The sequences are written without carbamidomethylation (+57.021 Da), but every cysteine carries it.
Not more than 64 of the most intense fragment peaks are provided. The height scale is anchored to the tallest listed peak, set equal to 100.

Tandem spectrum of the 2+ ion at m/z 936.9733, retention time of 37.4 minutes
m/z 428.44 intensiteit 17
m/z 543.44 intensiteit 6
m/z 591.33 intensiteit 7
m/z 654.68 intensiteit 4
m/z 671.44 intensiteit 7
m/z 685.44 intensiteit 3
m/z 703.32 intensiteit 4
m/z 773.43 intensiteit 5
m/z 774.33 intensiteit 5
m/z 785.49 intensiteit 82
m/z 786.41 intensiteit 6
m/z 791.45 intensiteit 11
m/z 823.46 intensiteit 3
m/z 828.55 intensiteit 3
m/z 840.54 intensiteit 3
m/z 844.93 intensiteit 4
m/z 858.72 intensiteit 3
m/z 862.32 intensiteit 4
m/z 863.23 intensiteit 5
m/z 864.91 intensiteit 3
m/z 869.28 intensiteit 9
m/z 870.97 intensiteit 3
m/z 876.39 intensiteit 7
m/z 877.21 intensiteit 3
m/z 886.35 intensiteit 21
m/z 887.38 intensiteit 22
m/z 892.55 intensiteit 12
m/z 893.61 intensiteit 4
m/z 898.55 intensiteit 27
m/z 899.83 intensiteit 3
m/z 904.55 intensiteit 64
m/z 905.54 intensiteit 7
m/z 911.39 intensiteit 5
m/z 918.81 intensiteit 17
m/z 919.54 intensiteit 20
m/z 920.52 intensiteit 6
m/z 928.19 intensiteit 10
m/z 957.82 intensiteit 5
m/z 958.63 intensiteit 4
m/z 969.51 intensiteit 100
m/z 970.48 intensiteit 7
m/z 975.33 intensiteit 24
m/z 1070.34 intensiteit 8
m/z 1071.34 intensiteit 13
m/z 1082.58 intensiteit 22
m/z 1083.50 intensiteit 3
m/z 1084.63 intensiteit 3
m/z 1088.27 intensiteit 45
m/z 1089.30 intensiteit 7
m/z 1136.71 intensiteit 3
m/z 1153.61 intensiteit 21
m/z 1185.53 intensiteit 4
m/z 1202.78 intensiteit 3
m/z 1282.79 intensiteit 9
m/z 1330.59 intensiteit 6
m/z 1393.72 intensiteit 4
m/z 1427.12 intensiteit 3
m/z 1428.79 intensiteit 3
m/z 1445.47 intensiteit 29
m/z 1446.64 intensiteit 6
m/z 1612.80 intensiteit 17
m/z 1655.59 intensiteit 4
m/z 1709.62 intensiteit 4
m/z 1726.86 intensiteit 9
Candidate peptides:
- IM[+15.9949]SNEEAIAINQDPLAK (confidence 99%)
Modifications: oxidation on M2; Molecular formula: C79H133N21O29S; Error: +1.2 ppm; Backbone bonds with an ion: 11 of 16; Observed mass: 1871.932 Da; Order not fixed by the main ion series: I1-M2, S3-E5, P14-A16
Peak assignments: 969.51: y9, 785.49: y7, 904.55: b8, 1088.27: b10, 1445.47: b13, 898.55: y8, 975.33: b9, 887.38: b8-NH3, 1082.58: y10, 1153.61: y11, 886.35: b8-H2O, 1612.80: y15, 428.44: y4, 1071.34: b10-NH3, 791.45: b7, 928.19: precursor-H2O²⁺, 1726.86: b16, 1282.79: y12, 591.33: b5, 970.48: y9 13C, 876.39: a8, 905.54: b8 13C, 671.44: y6, 1089.30: b10 13C, 543.44: y5, 786.41: y7 13C, 1330.59: b12, 1446.64: b13 13C, 774.33: b7-NH3, 773.43: b7-H2O, 1185.53: b11-NH3, 703.32: b6-NH3, 1393.72: y13-H2O, 1083.50: y10 13C, 1428.79: b13-NH3, 1202.78: b11, 1136.71: y11-NH3

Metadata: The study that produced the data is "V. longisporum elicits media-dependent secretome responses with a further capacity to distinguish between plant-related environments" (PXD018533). Organism(s): Verticillium longisporum. Recorded for this sample: strain: Vl43; material: culture supernatant (exoproteome); medium: simulated xylem medium; time: 4 days in test medium after 4 days pre-culture. Digestion was done with trypsin. For these measurements the instrument was LTQ Orbitrap Velos and fragmentation was done by CID. Fragment masses are of low resolution, good to about 0.5 m/z.